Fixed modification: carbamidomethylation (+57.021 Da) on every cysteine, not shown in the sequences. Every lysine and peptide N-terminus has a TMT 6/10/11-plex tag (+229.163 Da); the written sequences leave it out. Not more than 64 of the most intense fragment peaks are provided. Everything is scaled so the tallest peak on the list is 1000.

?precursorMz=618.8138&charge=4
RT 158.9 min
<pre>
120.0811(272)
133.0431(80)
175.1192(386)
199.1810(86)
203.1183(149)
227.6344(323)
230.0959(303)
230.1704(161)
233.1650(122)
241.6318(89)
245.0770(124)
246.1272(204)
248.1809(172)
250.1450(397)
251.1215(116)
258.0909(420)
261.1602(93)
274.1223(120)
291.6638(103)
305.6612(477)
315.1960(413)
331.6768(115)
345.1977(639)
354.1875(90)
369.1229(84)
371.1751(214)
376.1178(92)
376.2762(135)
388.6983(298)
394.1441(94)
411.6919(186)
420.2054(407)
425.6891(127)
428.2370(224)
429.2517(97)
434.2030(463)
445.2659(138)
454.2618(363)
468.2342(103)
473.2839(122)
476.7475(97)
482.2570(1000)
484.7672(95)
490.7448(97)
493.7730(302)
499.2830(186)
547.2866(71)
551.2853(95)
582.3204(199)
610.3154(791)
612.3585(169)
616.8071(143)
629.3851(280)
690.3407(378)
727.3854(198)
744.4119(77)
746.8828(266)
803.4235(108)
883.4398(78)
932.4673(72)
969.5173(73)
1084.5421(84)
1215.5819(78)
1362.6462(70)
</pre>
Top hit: DHQPCIIFMDEIDAIGGRR
Confidence: very strong
Theoretical neutral mass: 2471.2252 Da
Precursor mass error: +0.3 ppm
Bond coverage: 15 of 18
Protein's organism: Homo sapiens
Observed mass: 2471.226 Da
Order not shown by the fragments: A14-I15, G16-R18
Fragment matches:
| m/z | ion |
|---|---|
| 120.0811 | imm. F |
| 133.0431 | imm. C(cam) |
| 175.1192 | y1 |
| 230.0959 | internal PC-CO |
| 230.1704 | whole tag |
| 233.1650 | internal IF-CO |
| 241.6318 | b2^2 |
| 245.0770 | internal DE |
| 246.1272 | internal CI-CO |
| 258.0909 | internal PC |
| 261.1602 | internal IF |
| 274.1223 | internal CI |
| 305.6612 | b3^2 |
| 315.1960 | y6^2 |
| 345.1977 | b1 |
| 354.1875 | b4^2 |
| 371.1751 | internal PCI |
| 376.1178 | internal MDE |
| 394.1441 | internal FMD |
| 425.6891 | b5-NH3^2 |
| 428.2370 | y4-NH3 |
| 429.2517 | y8^2 |
| 434.2030 | b5^2 |
| 445.2659 | y4 |
| 454.2618 | a2 |
| 482.2570 | b2 |
| 484.7672 | y9-H2O^2 |
| 490.7448 | b6^2 |
| 493.7730 | y9^2 |
| 547.2866 | b7^2 |
| 551.2853 | y10^2 |
| 582.3204 | a3 |
| 610.3154 | b3 |
| 612.3585 | y6-NH3 |
| 616.8071 | y11^2 |
| 629.3851 | y6 |
| 690.3407 | y12^2 |
| 727.3854 | y7-NH3 |
| 744.4119 | y7 |
| 746.8828 | y13^2 |
| 803.4235 | y14^2 |
| 883.4398 | y15^2 |
| 969.5173 | y9-NH3 |
| 1084.5421 | y10-NH3 |
| 1215.5819 | y11-NH3 |
| 1362.6462 | y12-NH3 |

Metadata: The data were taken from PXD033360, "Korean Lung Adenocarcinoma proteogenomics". In terms of species, the sample is from Homo sapiens. The sample: material: lung tissue; clinical group: never-smoker lung adenocarcinoma without EGFR or ALK alteration; extract: tryptic peptides, high-pH reversed-phase fraction, global proteome; fraction: 7. Proteolysis was carried out with trypsin. Tandem mass spectra were obtained on Q Exactive by means of HCD fragmentation.